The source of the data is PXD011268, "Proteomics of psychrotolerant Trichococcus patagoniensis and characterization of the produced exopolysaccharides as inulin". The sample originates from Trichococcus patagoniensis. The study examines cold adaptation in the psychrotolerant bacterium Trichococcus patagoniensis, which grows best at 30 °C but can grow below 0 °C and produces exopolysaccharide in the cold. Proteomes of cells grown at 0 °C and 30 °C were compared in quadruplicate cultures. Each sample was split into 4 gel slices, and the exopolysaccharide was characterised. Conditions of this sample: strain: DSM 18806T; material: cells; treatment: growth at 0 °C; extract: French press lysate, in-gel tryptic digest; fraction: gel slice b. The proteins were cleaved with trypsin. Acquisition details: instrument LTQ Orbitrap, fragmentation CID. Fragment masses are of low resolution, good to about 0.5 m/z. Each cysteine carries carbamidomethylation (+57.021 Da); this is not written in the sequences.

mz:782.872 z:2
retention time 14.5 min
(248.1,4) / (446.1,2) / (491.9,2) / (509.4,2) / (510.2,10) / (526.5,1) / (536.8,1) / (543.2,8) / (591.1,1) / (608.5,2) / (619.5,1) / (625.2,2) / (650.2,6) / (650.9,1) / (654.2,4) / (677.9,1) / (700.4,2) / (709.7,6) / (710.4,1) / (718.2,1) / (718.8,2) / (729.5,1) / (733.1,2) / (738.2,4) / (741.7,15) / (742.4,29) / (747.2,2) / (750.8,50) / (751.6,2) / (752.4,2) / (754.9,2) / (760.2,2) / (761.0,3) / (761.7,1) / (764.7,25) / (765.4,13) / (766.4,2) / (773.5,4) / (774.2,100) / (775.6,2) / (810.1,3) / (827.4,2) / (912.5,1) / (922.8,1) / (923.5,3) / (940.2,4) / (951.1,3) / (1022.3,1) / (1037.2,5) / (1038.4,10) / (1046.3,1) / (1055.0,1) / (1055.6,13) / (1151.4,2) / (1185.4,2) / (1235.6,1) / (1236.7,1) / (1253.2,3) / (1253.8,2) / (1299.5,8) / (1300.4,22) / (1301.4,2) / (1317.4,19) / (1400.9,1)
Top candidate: QEREAGGVLDM(ox)DTK, confident
Molecular formula: C62H105N19O26S; Calculated monoisotopic mass: 1563.7199 Da; Explained intensity: 50%; Backbone bonds with an ion: 5 of 13; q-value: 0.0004; Protein match: Formate acetyltransferase (C8U37_10827, A0A2T5IKY9); Position in protein: 56-69; Order not shown by the fragments: Q1-E4, A5-V8, M11-D12, T13-K14
Identified fragments: y2 (248.1), y4 (510.2), y5 (625.2), y6 (738.2), b4 (543.2), b8 (827.4), b9 (940.2), b10 (1055.6), b12 (1317.4), b9-NH3 (923.5), b10-H2O (1037.2), b10-NH3 (1038.4), b12-H2O (1299.5), b12-NH3 (1300.4), prec-H2O++ (774.2), b12-NH3 iso1 (1301.4)